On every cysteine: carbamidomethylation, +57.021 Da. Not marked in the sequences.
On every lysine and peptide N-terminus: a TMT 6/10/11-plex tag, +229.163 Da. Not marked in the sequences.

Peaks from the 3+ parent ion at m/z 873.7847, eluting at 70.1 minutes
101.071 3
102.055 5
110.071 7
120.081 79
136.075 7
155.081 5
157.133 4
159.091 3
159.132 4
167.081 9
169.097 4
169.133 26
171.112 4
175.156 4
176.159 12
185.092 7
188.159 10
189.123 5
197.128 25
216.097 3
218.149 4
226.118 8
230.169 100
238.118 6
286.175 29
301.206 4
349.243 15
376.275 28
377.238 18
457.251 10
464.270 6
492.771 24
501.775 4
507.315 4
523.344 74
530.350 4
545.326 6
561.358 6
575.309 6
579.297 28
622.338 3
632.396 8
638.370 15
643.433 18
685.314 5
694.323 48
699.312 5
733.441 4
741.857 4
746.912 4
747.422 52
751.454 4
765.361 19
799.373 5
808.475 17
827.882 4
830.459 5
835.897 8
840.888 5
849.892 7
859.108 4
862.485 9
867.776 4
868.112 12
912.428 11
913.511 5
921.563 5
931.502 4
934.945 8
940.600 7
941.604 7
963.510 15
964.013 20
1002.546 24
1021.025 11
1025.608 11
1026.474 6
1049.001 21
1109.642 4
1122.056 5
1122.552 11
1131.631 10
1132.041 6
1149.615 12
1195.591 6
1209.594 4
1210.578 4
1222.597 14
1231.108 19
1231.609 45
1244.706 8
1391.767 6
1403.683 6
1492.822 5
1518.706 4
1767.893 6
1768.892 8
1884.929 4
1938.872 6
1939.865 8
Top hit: no confident match
Neutral mass: 2618.332 Da

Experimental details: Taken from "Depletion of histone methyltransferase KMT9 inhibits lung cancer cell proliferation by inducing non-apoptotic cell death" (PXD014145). Organism of origin: Homo sapiens. The study asks what the histone methyltransferase KMT9 does in lung cancer cells. A549 lung adenocarcinoma cells were transfected with control siRNA or siRNA against KMT9alpha (4 replicates each), and proteomes were compared by TMT multiplexing alongside RNA-Seq and functional assays. Proteins were cut into peptides with trypsin. Tandem mass spectra were obtained on Q Exactive by means of HCD fragmentation.